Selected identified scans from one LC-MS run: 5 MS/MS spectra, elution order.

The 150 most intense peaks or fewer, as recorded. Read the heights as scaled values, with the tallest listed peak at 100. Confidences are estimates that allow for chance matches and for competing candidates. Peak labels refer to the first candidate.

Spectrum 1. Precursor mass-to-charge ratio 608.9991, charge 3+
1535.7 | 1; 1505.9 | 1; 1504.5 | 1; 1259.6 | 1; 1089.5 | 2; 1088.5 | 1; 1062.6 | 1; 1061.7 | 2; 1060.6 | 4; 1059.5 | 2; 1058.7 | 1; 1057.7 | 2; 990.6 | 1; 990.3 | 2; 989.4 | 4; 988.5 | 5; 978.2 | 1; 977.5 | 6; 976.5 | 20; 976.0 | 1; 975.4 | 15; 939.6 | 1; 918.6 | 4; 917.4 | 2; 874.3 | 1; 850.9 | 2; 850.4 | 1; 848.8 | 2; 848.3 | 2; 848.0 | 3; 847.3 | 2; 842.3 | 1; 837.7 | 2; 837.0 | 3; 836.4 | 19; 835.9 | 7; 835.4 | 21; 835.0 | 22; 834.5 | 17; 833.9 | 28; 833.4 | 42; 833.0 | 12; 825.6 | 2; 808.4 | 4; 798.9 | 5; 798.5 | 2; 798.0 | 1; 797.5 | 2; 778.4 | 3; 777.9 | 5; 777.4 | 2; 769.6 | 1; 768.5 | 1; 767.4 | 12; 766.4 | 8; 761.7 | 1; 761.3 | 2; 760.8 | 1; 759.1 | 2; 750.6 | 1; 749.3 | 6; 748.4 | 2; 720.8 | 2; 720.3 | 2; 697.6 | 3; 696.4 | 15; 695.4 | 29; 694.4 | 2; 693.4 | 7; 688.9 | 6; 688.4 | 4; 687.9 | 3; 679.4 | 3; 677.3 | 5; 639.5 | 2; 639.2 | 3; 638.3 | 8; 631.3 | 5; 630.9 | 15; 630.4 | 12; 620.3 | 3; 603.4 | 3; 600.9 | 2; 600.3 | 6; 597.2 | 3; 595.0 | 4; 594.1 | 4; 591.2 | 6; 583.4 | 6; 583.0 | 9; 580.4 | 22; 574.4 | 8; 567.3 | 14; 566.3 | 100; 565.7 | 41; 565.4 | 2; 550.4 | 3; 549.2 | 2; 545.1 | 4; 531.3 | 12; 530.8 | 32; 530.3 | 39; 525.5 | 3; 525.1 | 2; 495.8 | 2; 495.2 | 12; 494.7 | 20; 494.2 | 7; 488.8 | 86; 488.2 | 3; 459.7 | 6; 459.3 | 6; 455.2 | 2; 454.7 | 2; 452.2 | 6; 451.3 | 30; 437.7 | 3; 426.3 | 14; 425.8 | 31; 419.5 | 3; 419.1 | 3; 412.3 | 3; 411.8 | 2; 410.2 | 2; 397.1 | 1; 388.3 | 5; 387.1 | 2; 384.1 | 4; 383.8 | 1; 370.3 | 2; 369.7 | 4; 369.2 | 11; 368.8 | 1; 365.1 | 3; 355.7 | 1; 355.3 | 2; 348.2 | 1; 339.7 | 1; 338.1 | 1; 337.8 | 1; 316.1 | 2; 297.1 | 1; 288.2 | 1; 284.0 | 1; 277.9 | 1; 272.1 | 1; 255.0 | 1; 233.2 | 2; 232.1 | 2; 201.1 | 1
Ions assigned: y1 at 451.3, y2 at 566.3, y3 at 695.4, y4 at 766.4, y6 2+ at 454.7, b6 at 917.4, b6 2+ at 459.3, b7 at 988.5, b7 2+ at 494.7, b8 at 1059.5, b8 2+ at 530.3, b9 2+ at 565.7, b10 2+ at 630.4, b11 2+ at 687.9, y3-H2O at 677.3, y4-H2O at 748.4, y1 isotope at 452.2, y2 isotope at 567.3, y3 isotope at 696.4
ID: (tmtpro)-IEDSPAAAAEDK(tmtpro)
Conf.: 99%
Precursor error: -0.4 ppm
Explained intensity: 32%
Cleavages seen: 6 of 11

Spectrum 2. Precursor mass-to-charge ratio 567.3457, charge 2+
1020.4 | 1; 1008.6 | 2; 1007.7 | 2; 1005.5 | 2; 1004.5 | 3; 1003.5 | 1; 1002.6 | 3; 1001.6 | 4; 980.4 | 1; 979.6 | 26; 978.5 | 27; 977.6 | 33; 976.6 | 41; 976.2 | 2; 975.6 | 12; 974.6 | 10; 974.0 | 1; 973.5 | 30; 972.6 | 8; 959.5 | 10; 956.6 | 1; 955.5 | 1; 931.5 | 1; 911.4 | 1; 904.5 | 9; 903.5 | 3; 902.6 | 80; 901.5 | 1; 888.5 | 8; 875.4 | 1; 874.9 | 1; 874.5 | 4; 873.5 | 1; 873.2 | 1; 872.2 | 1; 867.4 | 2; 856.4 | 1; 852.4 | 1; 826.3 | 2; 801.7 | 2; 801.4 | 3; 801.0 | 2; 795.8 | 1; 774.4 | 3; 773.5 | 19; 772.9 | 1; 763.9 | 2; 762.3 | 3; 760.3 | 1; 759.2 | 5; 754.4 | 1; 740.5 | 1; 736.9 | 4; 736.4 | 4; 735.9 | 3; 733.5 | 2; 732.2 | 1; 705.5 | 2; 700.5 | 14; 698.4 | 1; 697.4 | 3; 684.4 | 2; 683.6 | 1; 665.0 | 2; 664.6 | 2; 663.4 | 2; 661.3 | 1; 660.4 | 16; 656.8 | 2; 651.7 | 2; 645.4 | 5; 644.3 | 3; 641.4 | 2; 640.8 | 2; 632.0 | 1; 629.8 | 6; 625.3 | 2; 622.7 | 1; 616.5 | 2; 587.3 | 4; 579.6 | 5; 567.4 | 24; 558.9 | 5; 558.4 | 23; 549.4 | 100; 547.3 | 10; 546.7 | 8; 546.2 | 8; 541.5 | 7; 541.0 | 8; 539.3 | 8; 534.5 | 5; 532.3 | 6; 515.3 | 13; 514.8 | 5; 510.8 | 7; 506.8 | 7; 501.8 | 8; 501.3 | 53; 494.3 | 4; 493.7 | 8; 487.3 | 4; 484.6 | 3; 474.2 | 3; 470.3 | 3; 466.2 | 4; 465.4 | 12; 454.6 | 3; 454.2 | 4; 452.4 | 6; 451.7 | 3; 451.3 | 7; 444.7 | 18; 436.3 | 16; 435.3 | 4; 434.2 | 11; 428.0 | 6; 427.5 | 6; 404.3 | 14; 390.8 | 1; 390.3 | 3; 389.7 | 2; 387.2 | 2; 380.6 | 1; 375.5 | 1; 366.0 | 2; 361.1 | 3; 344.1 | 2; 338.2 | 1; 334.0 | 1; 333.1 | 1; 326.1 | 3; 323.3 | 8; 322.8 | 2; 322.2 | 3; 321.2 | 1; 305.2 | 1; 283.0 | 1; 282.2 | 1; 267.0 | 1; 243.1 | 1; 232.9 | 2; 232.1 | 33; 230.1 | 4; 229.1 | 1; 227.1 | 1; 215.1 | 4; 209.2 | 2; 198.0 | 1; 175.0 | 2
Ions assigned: y2 at 232.1, y3 at 361.1, y4 at 474.2, y5 at 587.3, y6 at 700.5, b1 at 434.2, b2 at 547.3, b3 at 660.4, b4 at 773.5, b5 at 902.6, b6 at 959.5, y2-NH3 at 215.1, a5 at 874.5, precursor-H2O 2+ at 558.4, b1 isotope at 435.3, b3 isotope at 661.3, b4 isotope at 774.4, b5 isotope at 903.5
ID: (tmtpro)-ELLLEGR
Conf.: 99%
Precursor error: -0.7 ppm
Explained intensity: 24%
Cleavages seen: 6 of 6

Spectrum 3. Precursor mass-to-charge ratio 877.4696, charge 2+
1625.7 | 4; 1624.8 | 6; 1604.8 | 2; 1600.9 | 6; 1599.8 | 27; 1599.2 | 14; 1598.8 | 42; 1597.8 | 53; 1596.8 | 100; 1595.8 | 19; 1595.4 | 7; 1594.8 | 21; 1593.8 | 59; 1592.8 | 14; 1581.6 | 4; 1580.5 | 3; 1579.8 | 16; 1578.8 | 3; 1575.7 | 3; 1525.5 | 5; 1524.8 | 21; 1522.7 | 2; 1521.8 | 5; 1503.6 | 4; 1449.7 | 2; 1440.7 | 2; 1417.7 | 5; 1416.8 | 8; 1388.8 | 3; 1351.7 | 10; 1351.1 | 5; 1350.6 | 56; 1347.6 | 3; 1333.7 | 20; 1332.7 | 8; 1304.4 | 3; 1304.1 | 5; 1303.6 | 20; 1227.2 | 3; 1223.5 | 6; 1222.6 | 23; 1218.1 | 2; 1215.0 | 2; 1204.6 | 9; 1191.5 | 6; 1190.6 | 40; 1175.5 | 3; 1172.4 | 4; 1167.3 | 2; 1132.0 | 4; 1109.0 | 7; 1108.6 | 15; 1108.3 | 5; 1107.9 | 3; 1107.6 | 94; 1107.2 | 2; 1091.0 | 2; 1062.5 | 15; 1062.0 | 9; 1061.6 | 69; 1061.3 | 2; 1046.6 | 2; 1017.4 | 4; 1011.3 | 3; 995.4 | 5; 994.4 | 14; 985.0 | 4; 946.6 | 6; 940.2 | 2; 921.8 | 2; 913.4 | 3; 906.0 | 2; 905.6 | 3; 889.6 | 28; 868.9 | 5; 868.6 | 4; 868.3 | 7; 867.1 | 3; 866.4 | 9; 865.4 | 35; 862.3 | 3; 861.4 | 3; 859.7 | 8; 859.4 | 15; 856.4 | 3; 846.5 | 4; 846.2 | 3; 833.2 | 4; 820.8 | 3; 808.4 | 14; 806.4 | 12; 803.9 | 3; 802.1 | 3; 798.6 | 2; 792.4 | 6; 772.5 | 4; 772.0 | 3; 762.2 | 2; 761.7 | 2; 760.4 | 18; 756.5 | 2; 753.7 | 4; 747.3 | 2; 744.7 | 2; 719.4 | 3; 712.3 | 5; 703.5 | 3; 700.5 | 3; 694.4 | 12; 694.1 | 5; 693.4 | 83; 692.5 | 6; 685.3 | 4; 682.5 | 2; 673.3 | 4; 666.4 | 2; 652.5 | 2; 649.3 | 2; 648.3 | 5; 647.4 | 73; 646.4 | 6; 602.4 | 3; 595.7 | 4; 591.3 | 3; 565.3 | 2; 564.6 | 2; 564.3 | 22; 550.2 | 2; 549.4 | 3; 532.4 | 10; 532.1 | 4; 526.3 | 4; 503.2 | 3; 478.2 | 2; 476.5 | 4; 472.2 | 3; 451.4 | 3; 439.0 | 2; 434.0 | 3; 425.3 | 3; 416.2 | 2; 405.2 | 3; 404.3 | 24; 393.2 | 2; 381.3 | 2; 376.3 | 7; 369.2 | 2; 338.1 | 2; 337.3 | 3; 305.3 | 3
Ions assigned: y3 at 451.4, y4 at 564.3, y5 at 693.4, y6 at 808.4, y7 at 865.4, y8 at 994.4, y9 at 1107.6, y10 at 1222.6, y11 at 1350.6, b1 at 404.3, b2 at 532.4, b3 at 647.4, b4 at 760.4, b5 at 889.6, b6 at 946.6, b7 at 1061.6, b8 at 1190.6, b9 at 1303.6, b10 at 1416.8, b11 at 1579.8, y10-H2O at 1204.6, y11-H2O at 1332.7, y11-NH3 at 1333.7, a1 at 376.3, b1 isotope at 405.2, b3 isotope at 648.3, y7 isotope at 866.4, y8 isotope at 995.4, b8 isotope at 1191.5, y10 isotope at 1223.5, b10 isotope at 1417.7
ID: (tmtpro)-VQDLEGDELLYR
Conf.: 99%
Precursor error: +1.6 ppm
Explained intensity: 48%
Cleavages seen: 11 of 11

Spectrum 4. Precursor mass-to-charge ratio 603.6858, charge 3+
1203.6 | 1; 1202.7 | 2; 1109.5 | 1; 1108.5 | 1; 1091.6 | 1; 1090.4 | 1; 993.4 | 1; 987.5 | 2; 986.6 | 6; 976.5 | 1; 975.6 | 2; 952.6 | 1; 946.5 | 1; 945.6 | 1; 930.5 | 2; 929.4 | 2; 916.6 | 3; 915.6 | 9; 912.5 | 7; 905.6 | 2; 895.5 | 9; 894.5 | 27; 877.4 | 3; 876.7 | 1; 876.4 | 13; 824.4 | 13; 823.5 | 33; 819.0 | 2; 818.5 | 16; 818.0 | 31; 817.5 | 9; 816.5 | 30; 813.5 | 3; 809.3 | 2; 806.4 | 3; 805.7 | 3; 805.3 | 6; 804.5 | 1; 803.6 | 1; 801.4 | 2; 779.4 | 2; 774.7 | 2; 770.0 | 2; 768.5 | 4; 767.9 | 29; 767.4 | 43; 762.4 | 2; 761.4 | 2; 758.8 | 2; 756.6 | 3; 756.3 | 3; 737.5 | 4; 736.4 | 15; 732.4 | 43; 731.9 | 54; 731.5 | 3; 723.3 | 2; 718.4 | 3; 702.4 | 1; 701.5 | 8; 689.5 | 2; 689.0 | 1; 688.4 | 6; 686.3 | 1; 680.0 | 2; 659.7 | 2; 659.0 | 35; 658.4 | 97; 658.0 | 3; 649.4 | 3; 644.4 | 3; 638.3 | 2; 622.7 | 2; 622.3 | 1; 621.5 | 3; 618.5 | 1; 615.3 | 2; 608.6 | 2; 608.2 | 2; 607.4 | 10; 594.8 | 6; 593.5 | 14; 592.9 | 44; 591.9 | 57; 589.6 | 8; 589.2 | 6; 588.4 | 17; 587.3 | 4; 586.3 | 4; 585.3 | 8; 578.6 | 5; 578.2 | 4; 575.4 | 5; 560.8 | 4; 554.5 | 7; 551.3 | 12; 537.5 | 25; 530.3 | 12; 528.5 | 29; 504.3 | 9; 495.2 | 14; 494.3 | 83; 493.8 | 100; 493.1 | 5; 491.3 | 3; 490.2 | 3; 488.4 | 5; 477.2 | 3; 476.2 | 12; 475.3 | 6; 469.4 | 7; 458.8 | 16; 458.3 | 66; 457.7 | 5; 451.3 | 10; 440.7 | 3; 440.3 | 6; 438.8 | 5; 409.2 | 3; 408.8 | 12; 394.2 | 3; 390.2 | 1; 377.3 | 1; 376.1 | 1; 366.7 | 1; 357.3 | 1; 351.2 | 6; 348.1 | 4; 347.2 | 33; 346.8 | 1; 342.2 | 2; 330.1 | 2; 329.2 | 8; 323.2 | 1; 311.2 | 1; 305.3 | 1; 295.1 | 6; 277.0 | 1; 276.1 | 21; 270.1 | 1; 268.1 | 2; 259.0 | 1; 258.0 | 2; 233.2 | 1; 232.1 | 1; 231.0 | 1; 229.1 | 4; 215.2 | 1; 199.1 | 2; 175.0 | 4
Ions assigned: y2 at 276.1, y3 at 347.2, y4 at 494.3, y5 at 607.4, y6 at 736.4, y7 at 823.5, y8 at 894.5, b2 at 475.3, b3 at 588.4, b4 at 701.5, b5 at 816.5, b5 2+ at 408.8, b6 at 915.6, b7 at 986.6, b7 2+ at 493.8, b8 2+ at 537.5, b10 2+ at 658.4, b11 2+ at 731.9, b12 2+ at 767.4, b13 2+ at 818.0, y3-H2O at 329.2, y4-H2O at 476.2, y6-H2O at 718.4, b8-H2O 2+ at 528.5, b6 2+ or b2-NH3 at 458.3, y4 isotope at 495.2, b3 isotope at 589.2, y5 isotope at 608.2, b4 isotope at 702.4, y6 isotope at 737.5, b5 isotope at 817.5, y7 isotope at 824.4, y8 isotope at 895.5, b6 isotope at 916.6, b7 isotope at 987.5
ID: (tmtpro)-AVILDVASELFATR
Conf.: 99%
Precursor error: -0.7 ppm
Explained intensity: 59%
Cleavages seen: 12 of 13

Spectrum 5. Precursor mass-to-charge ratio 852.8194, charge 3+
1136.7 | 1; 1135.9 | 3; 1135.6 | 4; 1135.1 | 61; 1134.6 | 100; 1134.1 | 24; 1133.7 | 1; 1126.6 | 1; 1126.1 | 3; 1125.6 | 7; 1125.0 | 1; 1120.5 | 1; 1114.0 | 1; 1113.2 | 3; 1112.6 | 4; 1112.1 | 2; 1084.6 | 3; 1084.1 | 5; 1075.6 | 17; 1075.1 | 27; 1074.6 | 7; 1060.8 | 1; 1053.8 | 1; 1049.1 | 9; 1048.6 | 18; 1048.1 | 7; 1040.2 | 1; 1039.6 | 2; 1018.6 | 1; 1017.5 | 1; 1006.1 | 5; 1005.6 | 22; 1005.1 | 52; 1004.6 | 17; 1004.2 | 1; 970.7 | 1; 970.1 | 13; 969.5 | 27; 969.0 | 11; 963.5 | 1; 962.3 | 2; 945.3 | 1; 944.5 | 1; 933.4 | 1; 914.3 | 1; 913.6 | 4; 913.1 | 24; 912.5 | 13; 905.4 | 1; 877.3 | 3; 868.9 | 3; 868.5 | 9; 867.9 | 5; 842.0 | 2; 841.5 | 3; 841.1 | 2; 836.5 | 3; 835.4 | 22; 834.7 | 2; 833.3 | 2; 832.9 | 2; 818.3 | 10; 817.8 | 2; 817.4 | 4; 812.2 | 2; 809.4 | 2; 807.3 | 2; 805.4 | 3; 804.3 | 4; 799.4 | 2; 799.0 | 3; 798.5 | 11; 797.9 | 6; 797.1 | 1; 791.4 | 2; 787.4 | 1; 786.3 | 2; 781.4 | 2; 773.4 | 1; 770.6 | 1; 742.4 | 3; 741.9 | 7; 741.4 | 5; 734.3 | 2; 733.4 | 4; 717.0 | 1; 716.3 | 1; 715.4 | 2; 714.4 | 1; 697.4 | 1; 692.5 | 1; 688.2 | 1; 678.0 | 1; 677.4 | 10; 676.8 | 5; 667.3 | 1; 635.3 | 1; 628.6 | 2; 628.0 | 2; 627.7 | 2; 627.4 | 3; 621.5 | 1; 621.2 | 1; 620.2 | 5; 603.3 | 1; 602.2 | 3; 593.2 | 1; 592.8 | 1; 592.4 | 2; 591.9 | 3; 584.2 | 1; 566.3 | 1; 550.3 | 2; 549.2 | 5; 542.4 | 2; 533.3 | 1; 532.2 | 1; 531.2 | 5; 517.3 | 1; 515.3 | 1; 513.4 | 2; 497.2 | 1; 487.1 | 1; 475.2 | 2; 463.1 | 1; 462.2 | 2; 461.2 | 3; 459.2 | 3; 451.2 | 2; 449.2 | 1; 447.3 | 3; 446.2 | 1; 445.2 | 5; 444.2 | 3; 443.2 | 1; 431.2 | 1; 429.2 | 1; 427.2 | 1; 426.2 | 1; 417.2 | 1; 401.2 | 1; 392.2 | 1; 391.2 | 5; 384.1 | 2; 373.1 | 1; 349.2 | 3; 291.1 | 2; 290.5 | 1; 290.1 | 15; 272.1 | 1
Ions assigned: y3 at 290.1, y4 at 391.2, y6 at 549.2, y7 at 620.2, y8 at 733.4, y9 at 804.3, y12 at 1075.6, b15 2+ at 912.5, b16 2+ at 969.5, b17 2+ at 1005.1, b18 2+ at 1048.6, b20 2+ at 1134.6, y5-H2O at 444.2, y6-H2O at 531.2, y7-H2O at 602.2, y8-H2O at 715.4, b14-H2O 2+ or b14-NH3 2+ at 868.5, y4 isotope at 392.2, y6-H2O isotope at 532.2, y6 isotope at 550.3, y7-H2O isotope at 603.3, y7 isotope at 621.2, y8-H2O isotope at 716.3, y8 isotope at 734.3, y9 isotope at 805.4
ID: (tmtpro)-IVPVLQEVAVELSAALASATPSS
Conf.: 90%
Precursor error: -0.7 ppm
Explained intensity: 38%
Cleavages seen: 8 of 22

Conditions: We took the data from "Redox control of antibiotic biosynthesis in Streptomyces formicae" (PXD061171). The sample is from Streptomyces formicae. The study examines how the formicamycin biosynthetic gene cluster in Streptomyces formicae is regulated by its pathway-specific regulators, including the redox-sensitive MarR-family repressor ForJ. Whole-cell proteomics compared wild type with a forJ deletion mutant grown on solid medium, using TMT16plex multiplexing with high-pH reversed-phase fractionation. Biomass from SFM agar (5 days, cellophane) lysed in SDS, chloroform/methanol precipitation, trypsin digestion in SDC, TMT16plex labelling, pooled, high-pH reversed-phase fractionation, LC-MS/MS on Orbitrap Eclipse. Conditions of this sample: material: whole-cell biomass; medium: SFM agar; time: 5 days growth. The proteins had been digested by trypsin. MS2 spectra: CID, acquired on Orbitrap Eclipse. MS2 resolution: low (0.5 m/z tolerance).